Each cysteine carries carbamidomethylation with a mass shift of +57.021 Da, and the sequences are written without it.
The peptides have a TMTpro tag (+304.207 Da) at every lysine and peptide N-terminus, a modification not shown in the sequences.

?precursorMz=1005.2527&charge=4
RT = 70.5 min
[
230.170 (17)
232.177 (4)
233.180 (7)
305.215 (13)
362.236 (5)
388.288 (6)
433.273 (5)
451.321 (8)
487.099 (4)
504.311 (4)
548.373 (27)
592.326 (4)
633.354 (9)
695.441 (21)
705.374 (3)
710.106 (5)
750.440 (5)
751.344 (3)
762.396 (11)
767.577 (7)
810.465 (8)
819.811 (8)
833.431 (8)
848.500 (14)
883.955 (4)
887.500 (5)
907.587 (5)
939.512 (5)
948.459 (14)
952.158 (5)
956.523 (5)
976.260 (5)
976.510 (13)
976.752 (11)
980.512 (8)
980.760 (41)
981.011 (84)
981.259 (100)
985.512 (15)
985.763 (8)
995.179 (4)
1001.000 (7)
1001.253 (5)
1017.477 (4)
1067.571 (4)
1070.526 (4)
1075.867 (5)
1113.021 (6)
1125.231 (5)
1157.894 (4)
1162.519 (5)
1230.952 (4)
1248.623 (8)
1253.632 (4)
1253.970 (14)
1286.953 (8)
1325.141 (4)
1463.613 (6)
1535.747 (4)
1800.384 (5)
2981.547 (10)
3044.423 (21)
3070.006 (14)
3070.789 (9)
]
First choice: GAAEEADS(+79.97)EDSDAEEKPVKQEDFPK
Estimated probability: 60%
Alternatives: GAAEEADSEDS(+79.97)DAEEKPVKQEDFPK (confidence 40%)
Protein's organism: Mus musculus; Precursor neutral mass: 4016.982 Da
Identified fragments, taking the likeliest candidate: 305.215 tag ion | 362.236 b1 | 433.273 b2 | 451.321 y1 | 504.311 b3 | 548.373 y2 | 633.354 b4 | 695.441 y3 | 710.106 y10+++ | 750.440 y7++ | 762.396 b5 | 810.465 y4 | 819.811 y13+++ | 833.431 b6 | 848.500 y9++ | 939.512 y5 | 948.459 b7 | 980.760 precursor-H3PO4++++ | 981.011 precursor-H3PO4++++ isotope | 981.259 precursor-H3PO4++++ 2nd isotope | 1001.000 precursor-NH3++++ | 1001.253 precursor-NH3++++ isotope | 1017.477 b8-H3PO4 | 1067.571 y6 | 1113.021 b16-H3PO4++ | 1463.613 b12-H3PO4

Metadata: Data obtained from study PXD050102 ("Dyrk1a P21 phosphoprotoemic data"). The sample originates from Mus musculus. Recorded for this sample: material: whole brain; time: postnatal day 21; extract: phosphopeptide immunoaffinity enrichment. The peptides come from proteins digested with trypsin. The spectra come from Orbitrap Fusion, and fragmentation was by HCD.